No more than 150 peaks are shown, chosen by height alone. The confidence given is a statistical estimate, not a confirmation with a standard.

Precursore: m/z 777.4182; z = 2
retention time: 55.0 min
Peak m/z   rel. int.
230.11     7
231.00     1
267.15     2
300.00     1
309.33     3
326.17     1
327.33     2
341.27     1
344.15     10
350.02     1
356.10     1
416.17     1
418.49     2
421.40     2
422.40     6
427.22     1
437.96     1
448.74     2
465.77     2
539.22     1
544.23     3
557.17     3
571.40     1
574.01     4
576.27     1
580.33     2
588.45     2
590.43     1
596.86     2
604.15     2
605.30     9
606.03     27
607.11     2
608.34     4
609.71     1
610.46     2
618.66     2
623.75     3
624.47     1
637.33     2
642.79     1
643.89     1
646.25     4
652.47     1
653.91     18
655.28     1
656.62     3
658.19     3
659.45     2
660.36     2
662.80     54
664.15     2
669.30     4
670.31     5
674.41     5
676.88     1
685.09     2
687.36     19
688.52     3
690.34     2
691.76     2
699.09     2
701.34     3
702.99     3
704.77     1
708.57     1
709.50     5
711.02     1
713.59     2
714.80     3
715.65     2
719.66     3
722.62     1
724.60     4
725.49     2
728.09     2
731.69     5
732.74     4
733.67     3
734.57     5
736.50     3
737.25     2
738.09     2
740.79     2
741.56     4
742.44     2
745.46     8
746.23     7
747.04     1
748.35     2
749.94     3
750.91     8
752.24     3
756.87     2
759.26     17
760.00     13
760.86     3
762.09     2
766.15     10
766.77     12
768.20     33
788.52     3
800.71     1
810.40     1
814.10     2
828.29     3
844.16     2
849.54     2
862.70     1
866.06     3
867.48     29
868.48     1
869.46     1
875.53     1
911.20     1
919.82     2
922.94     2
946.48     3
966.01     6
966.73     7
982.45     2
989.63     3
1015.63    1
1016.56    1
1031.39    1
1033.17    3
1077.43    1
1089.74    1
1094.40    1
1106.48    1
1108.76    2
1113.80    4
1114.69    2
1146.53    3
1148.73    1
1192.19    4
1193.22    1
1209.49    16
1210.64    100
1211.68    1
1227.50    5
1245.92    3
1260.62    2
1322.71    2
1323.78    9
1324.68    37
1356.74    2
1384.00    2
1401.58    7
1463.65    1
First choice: TQNPM[+15.9949]VTGTSVLGVK[+6.0201] (prob. 99%)
Mods: oxidation on M5 and a heavy SILAC label on K15
Elemental formula: C59[13C]6H114N18O23S
Precursor error: -0.5 ppm
Bonds covered: 10 of 14
Protein: Proteasome subunit beta type-4 (Psmb4, P99026)
Taxon: Mus musculus
Peaks accounted for: y3 309.33, y4 422.40, y6 608.34, y7 709.50, y8 766.77, y9 867.48, y10 966.73, y12 1210.64, y12^2 606.03, y13 1324.68, y13^2 662.80, b2 230.11, b3 344.15, b6 687.36, b7 788.52, b9 946.48, b14 1401.58, y13-H2O^2 653.91, b6-H2O 669.30, b6-NH3 670.31, b8-NH3 828.29, b12-H2O 1227.50, a6 659.45, prec-H2O^2 768.20, b6 13C 688.52, y9 13C 868.48, y12 13C 1211.68

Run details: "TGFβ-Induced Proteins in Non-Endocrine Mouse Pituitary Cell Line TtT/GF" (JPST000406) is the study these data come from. The biological material was derived from Mus musculus. Sample conditions: strain: TtT/GF; material: cultured cells; silac mix: vehicle (light) and TGFβ (heavy); fraction: fraction 22. Proteolytic enzyme: trypsin. Note that the instrument was LTQ Orbitrap. Fragments were measured at unit resolution, so match them within 0.5 m/z.